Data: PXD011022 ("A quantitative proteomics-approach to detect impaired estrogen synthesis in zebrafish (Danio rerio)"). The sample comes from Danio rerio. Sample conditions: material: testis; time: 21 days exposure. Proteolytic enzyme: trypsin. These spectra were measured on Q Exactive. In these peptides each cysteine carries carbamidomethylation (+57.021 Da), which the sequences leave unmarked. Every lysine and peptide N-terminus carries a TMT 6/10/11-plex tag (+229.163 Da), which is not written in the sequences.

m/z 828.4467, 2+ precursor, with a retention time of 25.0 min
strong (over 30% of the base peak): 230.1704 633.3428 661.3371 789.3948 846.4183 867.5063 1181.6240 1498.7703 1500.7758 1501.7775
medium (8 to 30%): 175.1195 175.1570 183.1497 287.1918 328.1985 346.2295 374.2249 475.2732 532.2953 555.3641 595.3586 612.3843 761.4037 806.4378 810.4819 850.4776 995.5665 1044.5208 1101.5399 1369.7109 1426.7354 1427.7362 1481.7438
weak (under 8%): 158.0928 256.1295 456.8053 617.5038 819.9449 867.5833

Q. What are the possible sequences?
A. {"GSTGEQGPTGPLGLR": 0.99}

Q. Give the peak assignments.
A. 846.4183 = b7 | 230.1704 = whole tag | 789.3948 = b6 | 661.3371 = b5 | 1181.6240 = y12 | 867.5063 = y9 | 633.3428 = a5 | 175.1195 = y1 | 995.5665 = y10 | 374.2249 = b2 | 346.2295 = a2 | 1101.5399 = b10 | 595.3586 = y6-NH3 | 287.1918 = b1 | 810.4819 = y8 | 555.3641 = y5 | 475.2732 = b3 | 761.4037 = a6 | 532.2953 = b4 | 1044.5208 = b9 | 850.4776 = y9-NH3 | 328.1985 = y3-NH3 | 1369.7109 = y14 | 612.3843 = y6 | 158.0928 = y1-NH3 | 819.9449 = precursor-NH3^2 | 256.1295 = internal-GPT

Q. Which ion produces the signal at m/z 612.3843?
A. Ion: y6. m/z: 612.3843. Corresponds to the last 6 residues (GPLGLR), charge 1+.

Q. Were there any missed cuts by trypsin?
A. Zero missed sites.

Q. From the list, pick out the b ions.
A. b1, b2, b3, b4, b5, b6, b7, b9 and b10.